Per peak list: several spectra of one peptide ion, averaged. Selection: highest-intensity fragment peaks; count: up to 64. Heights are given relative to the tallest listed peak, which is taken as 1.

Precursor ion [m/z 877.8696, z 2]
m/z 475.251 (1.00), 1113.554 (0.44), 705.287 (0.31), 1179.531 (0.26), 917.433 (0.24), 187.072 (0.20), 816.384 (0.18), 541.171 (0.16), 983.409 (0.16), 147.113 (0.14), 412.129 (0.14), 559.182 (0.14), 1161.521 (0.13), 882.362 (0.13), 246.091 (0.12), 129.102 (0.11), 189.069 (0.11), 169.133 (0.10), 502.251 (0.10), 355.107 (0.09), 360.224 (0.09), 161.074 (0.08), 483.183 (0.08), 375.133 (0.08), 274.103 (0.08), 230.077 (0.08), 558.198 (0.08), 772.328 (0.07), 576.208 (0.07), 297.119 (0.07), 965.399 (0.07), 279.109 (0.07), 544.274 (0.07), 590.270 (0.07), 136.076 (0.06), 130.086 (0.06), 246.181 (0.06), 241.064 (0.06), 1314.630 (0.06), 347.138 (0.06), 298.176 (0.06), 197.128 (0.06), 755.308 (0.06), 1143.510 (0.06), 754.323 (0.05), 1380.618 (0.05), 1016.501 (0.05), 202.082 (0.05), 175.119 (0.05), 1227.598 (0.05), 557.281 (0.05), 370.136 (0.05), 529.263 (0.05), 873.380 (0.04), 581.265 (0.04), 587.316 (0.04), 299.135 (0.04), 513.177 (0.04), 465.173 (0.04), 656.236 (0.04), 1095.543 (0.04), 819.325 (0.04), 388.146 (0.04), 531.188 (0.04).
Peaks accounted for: 147.113 y1, 246.181 y2, 360.224 y3, 475.251 y4, 882.362 y8, 983.409 y9, 1179.531 y11, 590.270 y11(2+), 1380.618 y13, 189.069 b2, 246.091 b3, 375.133 b4, 576.208 b6, 772.328 b8, 873.380 b9, 129.102 y1-H2O, 130.086 y1-NH3, 965.399 y9-H2O, 1161.521 y11-H2O, 581.265 y11-H2O(2+), 558.198 b6-H2O, 559.182 b6-NH3, 656.236 b7-NH3, 754.323 b8-H2O, 161.074 a2, 347.138 a4, 169.133 int PV-CO, 187.072 int GE, 197.128 int PV, 202.082 int SN, 230.077 int DN, 274.103 int GES, 298.176 int PVT, 299.135 int SNP, 388.146 int GESN
Candidate: GMGESNPVTGNTC(diox)DNVK - firm
Mods: dioxidation on C13 | Bond coverage: 10 of 16 | From protein: Outer membrane protein A (ompA, P0A910) | Protein positions: 299-315

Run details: Material from Escherichia coli was analysed. Fragmentation mode: HCD.